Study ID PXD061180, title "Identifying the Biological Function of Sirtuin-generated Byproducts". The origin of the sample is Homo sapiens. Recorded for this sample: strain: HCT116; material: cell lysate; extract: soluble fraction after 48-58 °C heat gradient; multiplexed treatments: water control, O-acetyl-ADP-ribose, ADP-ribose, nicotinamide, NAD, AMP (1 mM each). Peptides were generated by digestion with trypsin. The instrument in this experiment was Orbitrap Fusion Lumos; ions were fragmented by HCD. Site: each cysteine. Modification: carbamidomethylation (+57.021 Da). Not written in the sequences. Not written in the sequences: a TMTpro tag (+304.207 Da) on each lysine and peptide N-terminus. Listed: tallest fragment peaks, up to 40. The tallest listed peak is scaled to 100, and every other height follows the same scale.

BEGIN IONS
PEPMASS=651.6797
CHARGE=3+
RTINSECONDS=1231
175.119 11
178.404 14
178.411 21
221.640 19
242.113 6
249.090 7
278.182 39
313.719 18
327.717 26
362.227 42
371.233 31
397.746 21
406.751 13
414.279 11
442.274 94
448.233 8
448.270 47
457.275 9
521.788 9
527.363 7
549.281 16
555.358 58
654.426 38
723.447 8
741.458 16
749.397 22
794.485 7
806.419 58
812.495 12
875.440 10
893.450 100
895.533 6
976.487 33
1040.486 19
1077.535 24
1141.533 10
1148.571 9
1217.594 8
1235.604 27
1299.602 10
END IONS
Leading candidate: HLVSATM(ox)SGVTTCLR
Est. probability: 0.99
Modified residues: oxidation on M7
Theoretical neutral mass: 1952.0144 Da
Error: +1.5 ppm
Bonds covered: 12 of 14
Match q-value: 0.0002
Observed mass: 1952.017 Da
Cleavage: one end was not made by the enzyme
Order not shown by the fragments: V10-T11, C13-L14
Annotation: 175.119 y1, 221.640 b1^2, 249.090 TM(ox) internal, 278.182 b2^2, 327.717 b3^2, 362.227 b4-18^2, 371.233 b4^2, 397.746 b5-18^2, 406.751 b5^2, 414.279 a1, 442.274 b1, 448.233 y3, 448.270 b6-18^2, 457.275 b6^2, 521.788 b7-18^2, 527.363 a2, 549.281 y4, 555.358 b2, 654.426 b3, 723.447 b4-18, 741.458 b4, 749.397 y6, 794.485 b5-18, 806.419 y7, 812.495 b5, 875.440 y8-18, 893.450 y8, 895.533 b6-18, 976.487 y9-64, 1040.486 y9, 1077.535 y10-64, 1141.533 y10, 1148.571 y11-64, 1235.604 y12-64, 1299.602 y12